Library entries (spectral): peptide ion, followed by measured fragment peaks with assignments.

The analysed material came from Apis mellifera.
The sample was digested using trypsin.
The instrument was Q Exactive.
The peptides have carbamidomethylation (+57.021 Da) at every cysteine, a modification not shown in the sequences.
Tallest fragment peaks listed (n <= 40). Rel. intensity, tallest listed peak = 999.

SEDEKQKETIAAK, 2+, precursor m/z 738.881
129.102=999 y1-H2O; 130.087=289 y1-NH3; 147.113=619 y1; 171.077=128; 189.087=432 a2; 200.140=75 y2-H2O; 217.082=479 b2; 218.150=633 y2; 229.092=147; 240.134=174
245.077=178 int. ED; 249.099=131; 267.109=224; 289.187=516 y3; 332.109=433 b3; 430.172=363; 461.151=221 b4; 473.240=215; 497.268=85; 503.318=257 y5
508.807=85 y9²⁺; 573.333=284 y10²⁺; 632.360=273 y6; 699.292=158 b6-H2O; 717.305=287 b6; 721.334=93; 730.367=214 precursor-NH3²⁺; 760.458=626 y7; 870.500=189 y8-H2O; 871.484=296 y8-NH3
888.511=623 y8; 920.471=76; 1016.602=294 y9; 1043.544=79; 1127.640=281 y10-H2O; 1150.571=259; 1188.562=93 b10; 1259.606=109 b11; 1260.655=512 y11; 1330.617=120
Reliability: 0.99